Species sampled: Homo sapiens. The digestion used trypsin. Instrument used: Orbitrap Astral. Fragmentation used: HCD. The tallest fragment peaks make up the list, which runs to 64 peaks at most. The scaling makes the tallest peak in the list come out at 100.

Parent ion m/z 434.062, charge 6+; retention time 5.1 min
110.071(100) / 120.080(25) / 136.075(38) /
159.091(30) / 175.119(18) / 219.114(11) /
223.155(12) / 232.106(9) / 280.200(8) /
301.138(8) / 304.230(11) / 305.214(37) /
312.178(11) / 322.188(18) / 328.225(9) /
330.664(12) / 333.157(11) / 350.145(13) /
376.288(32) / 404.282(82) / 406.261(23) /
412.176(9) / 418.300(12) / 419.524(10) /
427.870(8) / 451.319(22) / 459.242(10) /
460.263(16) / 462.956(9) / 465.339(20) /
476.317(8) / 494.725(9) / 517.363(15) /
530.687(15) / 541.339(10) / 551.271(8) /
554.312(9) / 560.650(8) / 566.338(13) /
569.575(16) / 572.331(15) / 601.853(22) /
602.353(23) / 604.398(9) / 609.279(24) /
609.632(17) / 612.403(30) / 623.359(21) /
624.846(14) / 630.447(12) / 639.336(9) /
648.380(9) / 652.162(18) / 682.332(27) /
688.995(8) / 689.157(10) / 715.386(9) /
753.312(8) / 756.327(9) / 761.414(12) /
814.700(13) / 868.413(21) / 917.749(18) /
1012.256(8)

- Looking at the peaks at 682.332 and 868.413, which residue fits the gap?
  The step is 186.081; tryptophan (W) has residue mass 186.079 and matches it.

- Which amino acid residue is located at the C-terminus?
  R = arginine.

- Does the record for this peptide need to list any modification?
  Yes. What should be reported: a TMTpro tag on the N-terminus.

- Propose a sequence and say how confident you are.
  {"[TMTpro]-VILAHIHYMPDHWQGNAHR": 0.99}

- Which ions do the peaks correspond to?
  - 110.071: H immonium
- 136.075: Y immonium
- 159.091: W immonium
- 175.119: y(1)+
- 305.214: cleaved tag
- 312.178: y(2)+
- 322.188: int. LAH
- 333.157: y(6)-NH3++
- 350.145: int. PDH
- 376.288: a(1)+
- 404.282: b(1)+
- 459.242: int. AHIH
- 476.317: b(6)++
- 494.725: y(8)-NH3++
- 517.363: b(2)+
- 551.271: int. HIHY
- 609.279: y(10)++
- 630.447: b(3)+
- 682.332: y(6)+
- 756.327: y(12)++
- 868.413: y(7)+

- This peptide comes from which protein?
  Autophagy-related protein 9A (ATG9A, Q7Z3C6), residues 440 to 458.

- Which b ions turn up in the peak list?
  b1, b2, b3 and b6.

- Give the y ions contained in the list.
  y1, y2, y6, y7, y10 and y12.